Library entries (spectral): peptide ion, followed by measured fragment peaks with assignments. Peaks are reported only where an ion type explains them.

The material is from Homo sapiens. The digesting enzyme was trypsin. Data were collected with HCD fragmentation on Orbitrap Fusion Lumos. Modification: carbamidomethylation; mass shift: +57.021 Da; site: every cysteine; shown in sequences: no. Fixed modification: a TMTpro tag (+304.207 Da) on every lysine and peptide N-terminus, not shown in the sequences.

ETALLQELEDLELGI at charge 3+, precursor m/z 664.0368
171.113/7 (y2-H2O)
189.123/12 (y2)
302.208/8 (y3)
340.150/4 (LED-H2O internal)
358.161/13 (LED internal)
371.193/11 (LQE internal)
434.257/8 (b1)
487.204/5 (ELED internal)
535.306/4 (b2)
606.342/54 (b3)
691.429/5 (a4)
719.427/100 (b4)
832.511/49 (b5)
960.572/17 (b6)
1089.609/17 (b7)
1446.767/5 (b10)
How sure: 99%

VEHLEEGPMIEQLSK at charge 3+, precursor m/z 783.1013
110.071/9 (immonium H)
201.105/8 (PM-CO internal)
229.100/6 (PM internal)
243.134/4 (LE internal)
305.214/7 (intact tag)
335.696/53 (b3²⁺)
342.184/5 (PMI internal)
371.192/4 (IEQ internal)
392.238/17 (b4²⁺)
404.283/13 (b1)
451.320/34 (y1)
456.759/30 (b5²⁺)
471.227/4 (PMIE internal)
512.276/5 (b6-H2O²⁺)
521.281/20 (b6²⁺)
533.326/32 (b2)
538.352/100 (y2)
540.786/12 (b7-H2O²⁺)
549.791/66 (b7²⁺)
589.312/4 (b8-H2O²⁺)
589.813/5 (b8-H2O²⁺ iso1)
598.318/85 (b8²⁺)
642.390/9 (a3)
651.436/50 (y3)
654.832/5 (b9-H2O²⁺)
655.334/5 (b9-H2O²⁺ iso1)
663.838/40 (b9²⁺)
670.385/43 (b3)
720.380/12 (b10²⁺)
761.483/4 (y4-H2O)
762.469/14 (y4-NH3)
779.495/28 (y4)
784.902/11 (b11²⁺)
785.403/16 (b11²⁺ iso1)
848.931/5 (b12²⁺)
849.432/7 (b12²⁺ iso1)
890.527/11 (y5-H2O)
908.537/44 (y5)
912.511/20 (b5)
1021.621/15 (y6)
1041.553/21 (b6)
1098.574/17 (b7)
1152.662/4 (y7)
1326.669/4 (b9)
1327.671/5 (b9 iso1)
How sure: 99%

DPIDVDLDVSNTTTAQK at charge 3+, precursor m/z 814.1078
187.107/15 (VS internal)
201.123/10 (ID-CO internal)
202.082/5 (SN internal)
215.102/11 (DV internal)
216.098/8 (NT internal)
229.118/6 (ID internal)
285.119/5 (SNT-H2O internal)
303.129/9 (SNT internal)
305.214/8 (intact tag)
326.171/9 (PID internal)
330.129/16 (DVD internal)
344.145/21 (DLD internal)
420.241/72 (b1)
443.213/12 (IDVD internal)
451.320/69 (y1)
517.294/16 (b2)
540.266/5 (PIDVD internal)
561.368/7 (y2-H2O)
562.352/20 (y2-NH3)
579.379/62 (y2)
602.383/7 (a3)
630.378/55 (b3)
633.389/3 (y3-NH3)
650.416/53 (y3)
734.439/4 (y4-NH3)
745.405/100 (b4)
751.464/47 (y4)
844.474/35 (b5)
852.511/32 (y5)
953.558/13 (y6)
959.501/72 (b6)
1050.581/4 (y7-NH3)
1067.601/10 (y7)
1072.584/17 (b7)
1136.621/5 (y8-H2O)
1137.613/7 (y8-NH3)
1154.634/14 (y8)
1187.611/61 (b8)
1286.681/23 (b9)
1355.704/4 (b10-H2O)
1373.712/8 (b10)
How sure: 99%

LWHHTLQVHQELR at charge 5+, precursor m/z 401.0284
110.071/100 (immonium H)
158.092/6 (y1-NH3)
159.092/58 (immonium W)
175.119/21 (y1)
288.203/27 (y2)
305.215/46 (intact tag)
341.685/17 (y5²⁺)
390.304/15 (a1)
417.246/11 (y3)
418.299/35 (b1)
528.278/9 (y4-NH3)
545.304/26 (y4)
604.379/7 (b2)
682.363/24 (y5)
741.437/13 (b3)
781.431/10 (y6)
909.489/7 (y7)
1022.574/6 (y8)
How sure: 99%